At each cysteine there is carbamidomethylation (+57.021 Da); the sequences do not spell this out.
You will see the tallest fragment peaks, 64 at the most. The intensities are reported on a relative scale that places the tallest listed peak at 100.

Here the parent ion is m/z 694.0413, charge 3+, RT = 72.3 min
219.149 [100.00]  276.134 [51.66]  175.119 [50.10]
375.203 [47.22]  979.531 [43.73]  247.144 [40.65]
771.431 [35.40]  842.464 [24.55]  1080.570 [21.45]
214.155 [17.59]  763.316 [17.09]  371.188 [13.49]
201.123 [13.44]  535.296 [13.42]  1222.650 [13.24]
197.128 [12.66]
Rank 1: VFQIDIAAAATHAHVGGFVR - very likely, 90%
Modified residues: none
Monoisotopic mass: 2079.1014 Da
Error: +0.3 ppm
Intensity explained: 86%
Bonds covered: 9 of 19
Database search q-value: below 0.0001
Measured neutral mass: 2079.102 Da
Peaks accounted for:
  175.119 y1
  219.149 a2
  247.144 b2
  276.134 internal FQ
  375.203 b3
  535.296 y5
  771.431 y7
  842.464 y8
  979.531 y9
  1080.570 y10
  1222.650 y12

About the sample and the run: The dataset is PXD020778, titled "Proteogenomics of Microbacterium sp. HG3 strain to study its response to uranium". The sample was taken from Microbacterium sp. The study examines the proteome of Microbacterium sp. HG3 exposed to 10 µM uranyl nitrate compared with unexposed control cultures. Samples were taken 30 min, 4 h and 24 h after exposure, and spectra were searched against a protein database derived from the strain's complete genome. The sample: strain: HG3. Digestion was done with trypsin. These spectra were measured on Q Exactive HF.